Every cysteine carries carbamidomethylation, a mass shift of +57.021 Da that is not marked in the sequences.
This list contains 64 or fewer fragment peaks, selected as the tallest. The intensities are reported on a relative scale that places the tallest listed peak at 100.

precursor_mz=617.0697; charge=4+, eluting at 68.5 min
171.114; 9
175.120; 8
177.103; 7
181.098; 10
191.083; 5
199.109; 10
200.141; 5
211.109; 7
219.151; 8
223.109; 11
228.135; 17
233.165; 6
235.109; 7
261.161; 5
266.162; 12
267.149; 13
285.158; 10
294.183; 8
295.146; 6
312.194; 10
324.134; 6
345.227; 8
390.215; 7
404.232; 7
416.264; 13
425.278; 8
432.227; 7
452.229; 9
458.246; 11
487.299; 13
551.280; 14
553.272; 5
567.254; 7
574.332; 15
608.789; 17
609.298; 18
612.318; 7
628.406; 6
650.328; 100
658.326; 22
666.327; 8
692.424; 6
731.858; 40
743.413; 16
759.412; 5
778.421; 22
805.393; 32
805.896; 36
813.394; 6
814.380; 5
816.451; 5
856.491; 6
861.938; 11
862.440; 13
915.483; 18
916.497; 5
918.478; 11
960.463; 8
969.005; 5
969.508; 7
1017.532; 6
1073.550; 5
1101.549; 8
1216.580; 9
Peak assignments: 175.120 [y1], 390.215 [y4], 553.272 [y5], 650.328 [y6], 778.421 [y7], 915.483 [y8], 458.246 [y8++], 1101.549 [y10], 551.280 [y10++], 1216.580 [y11], 608.789 [y11++], 658.326 [y12++], 731.858 [y13++], 805.393 [y14++], 861.938 [y15++], 918.478 [y16++], 969.005 [y17++], 1017.532 [y18++], 228.135 [b2], 285.158 [b3], 432.227 [b4], 743.413 [b7], 856.491 [b8], 211.109 [b2-NH3], 267.149 [b3-H2O], 612.318 [b6-H2O], 200.141 [a2], 404.232 [a4], 171.114 [int PT-CO], 181.098 [int PT-H2O], 199.109 [int PT], 233.165 [int LF-CO], 261.161 [int LF], 266.162 [int HK], 294.183 [int PTL-H2O], 295.146 [int FF], 312.194 [int PTL], 324.134 [int GEH], 425.278 [int PTLL], 452.229 [int GEHK], 805.896 [y14++ M+1], 862.440 [y15++ M+1], 969.508 [y17++ M+1]
Proposed sequence: VQGFPTLLFFVDGEHKPYTGGR (confident)
Modified residues: none; Theoretical neutral mass: 2464.2539 Da; Precursor error: -1.7 ppm; Explained intensity: 78%; Bond coverage: 17 of 21; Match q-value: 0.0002

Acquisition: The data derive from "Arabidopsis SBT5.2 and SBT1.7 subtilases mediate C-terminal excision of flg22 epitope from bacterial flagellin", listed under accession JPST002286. Sample conditions: organism: Arabidopsis thaliana; strain: Columbia; material: submerged culture medium; genotype: wild type; medium: B5 liquid medium with 1% sucrose; extract: Lys-C/trypsin digest. Proteolysis was carried out with trypsin. Acquisition: HCD on Q Exactive.